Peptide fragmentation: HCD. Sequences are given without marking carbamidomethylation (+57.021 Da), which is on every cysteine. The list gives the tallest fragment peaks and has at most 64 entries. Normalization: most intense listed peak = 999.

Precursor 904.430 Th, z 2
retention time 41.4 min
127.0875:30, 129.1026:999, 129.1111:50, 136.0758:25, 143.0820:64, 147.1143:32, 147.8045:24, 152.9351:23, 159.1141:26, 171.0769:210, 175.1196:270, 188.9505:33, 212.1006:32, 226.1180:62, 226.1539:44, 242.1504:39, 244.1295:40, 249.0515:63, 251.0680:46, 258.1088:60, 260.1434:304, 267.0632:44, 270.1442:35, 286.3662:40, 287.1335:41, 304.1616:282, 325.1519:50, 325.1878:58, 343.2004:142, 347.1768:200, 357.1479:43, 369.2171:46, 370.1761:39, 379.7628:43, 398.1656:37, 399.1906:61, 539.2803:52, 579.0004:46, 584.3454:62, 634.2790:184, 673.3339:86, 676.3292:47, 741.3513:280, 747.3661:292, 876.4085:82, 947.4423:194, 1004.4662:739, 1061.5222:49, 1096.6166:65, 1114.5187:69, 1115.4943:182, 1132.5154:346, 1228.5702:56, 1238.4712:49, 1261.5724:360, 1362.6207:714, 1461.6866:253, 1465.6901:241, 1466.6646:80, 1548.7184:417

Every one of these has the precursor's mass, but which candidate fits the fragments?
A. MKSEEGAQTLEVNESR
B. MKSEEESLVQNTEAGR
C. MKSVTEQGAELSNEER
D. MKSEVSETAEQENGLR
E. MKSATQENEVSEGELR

C, MKSVTEQGAELSNEER. b and y ion matches: 5 for A, 5 for B, 15 for C, 5 for D and 5 for E.

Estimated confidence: 0.99
Assigned peaks: 175.12 [y_1] | 304.16 [y_2] | 634.28 [y_5] | 747.37 [y_6] | 876.41 [y_7] | 947.44 [y_8] | 1004.47 [y_9] | 1132.52 [y_10] | 1261.57 [y_11] | 1362.62 [y_12] | 1461.69 [y_13] | 1548.72 [y_14] | 260.14 [b_2] | 347.18 [b_3] | 676.33 [b_6] | 287.13 [y_2-NH3] | 1114.52 [y_10-H2O] | 1115.49 [y_10-NH3] | 258.11 [internal-EQ]